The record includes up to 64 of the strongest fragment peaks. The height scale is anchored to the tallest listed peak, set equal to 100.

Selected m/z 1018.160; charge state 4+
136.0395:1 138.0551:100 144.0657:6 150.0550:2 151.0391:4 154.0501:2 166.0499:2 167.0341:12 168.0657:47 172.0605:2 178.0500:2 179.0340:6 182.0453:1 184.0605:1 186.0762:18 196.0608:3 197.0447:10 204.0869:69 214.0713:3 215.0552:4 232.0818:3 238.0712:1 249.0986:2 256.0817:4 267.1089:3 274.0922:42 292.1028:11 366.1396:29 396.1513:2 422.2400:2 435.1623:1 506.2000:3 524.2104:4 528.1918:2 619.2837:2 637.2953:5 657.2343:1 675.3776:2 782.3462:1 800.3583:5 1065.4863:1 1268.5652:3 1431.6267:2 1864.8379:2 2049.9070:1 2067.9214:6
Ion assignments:
m/z 422.2400: y3 +FQK
m/z 1065.4863: y9
m/z 267.1089: b2 +EH
m/z 396.1513: b3 +E
m/z 524.2104: b5 +GA
m/z 637.2953: b6 +I
m/z 800.3583: b7 +Y
m/z 249.0986: b2-H2O
m/z 435.1623: b4-H2O
m/z 506.2000: b5-H2O
m/z 619.2837: b6-H2O
m/z 782.3462: b7-H2O
m/z 138.0551: HexNAc fragment
m/z 144.0657: HexNAc fragment
m/z 168.0657: HexNAc-2H2O
m/z 186.0762: HexNAc-H2O
m/z 204.0869: HexNAc
m/z 274.0922: NeuAc-H2O
m/z 292.1028: NeuAc
m/z 366.1396: HexHexNAc
m/z 528.1918: Hex2HexNAc
m/z 657.2343: HexHexNAcNeuAc
m/z 1864.8379: Y0
m/z 2067.9214: Y1
Proposed sequence: EHEGAIYPDN(HexNAc4Hex5NeuAc2)TTDFQK (0.90)
PTMs: an N-glycan of composition HexNAc4Hex5NeuAc2 on N10
Monoisotopic mass: 4068.6000 Da
Bonds covered: 6 of 15
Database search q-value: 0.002
Protein's organism: Equus caballus
Precursor neutral mass: 4068.611 Da
Residues whose order the peaks leave open: E1-H2, G4-A5, P8-D13, F14-K16

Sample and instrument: Origin (species): Equus caballus. The sample: material: synovial fluid; health: osteochondrosis; extract: ProteoMiner low-abundance protein enrichment, on-bead tryptic digest. Protease for the digest: trypsin. Acquired on Q Exactive.